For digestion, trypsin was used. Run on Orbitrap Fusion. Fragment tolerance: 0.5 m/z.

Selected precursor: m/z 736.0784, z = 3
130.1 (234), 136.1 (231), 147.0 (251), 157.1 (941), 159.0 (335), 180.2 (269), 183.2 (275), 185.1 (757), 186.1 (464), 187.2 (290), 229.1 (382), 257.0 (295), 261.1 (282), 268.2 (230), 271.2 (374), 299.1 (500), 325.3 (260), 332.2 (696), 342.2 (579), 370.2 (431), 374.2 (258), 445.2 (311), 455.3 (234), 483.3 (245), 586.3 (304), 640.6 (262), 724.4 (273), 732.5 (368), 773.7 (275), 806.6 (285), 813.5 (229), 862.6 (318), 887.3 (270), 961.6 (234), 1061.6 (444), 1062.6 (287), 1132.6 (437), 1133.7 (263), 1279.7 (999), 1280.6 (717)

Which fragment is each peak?
130.1 y(1)-NH3, 147.0 y(1), 157.1 a(2), 159.0 Imm-W, 185.1 b(2), 271.2 a(4), 299.1 b(4), 342.2 a(5), 370.2 b(5), 455.3 a(6) or b(10)-H2O++, 483.3 b(6), 586.3 y(5), 640.6 y(11)++, 732.5 y(13)++, 813.5 y(7), 862.6 y(15)++, 1061.6 y(9), 1062.6 y(9) isotope, 1132.6 y(10), 1133.7 y(10) isotope, 1279.7 y(11), 1280.6 y(11) isotope

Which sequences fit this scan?
LAGGALLM[Oxidation]AIFATFARPGWVK [99%]

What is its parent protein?
Integral membrane protein (MSMEI_1494, I7FYD3), residues 58 to 78.

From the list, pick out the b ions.
b2, b4, b5 and b6.

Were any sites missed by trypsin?
None.

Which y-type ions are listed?
y1, y5, y7, y9, y10, y11, y13 and y15.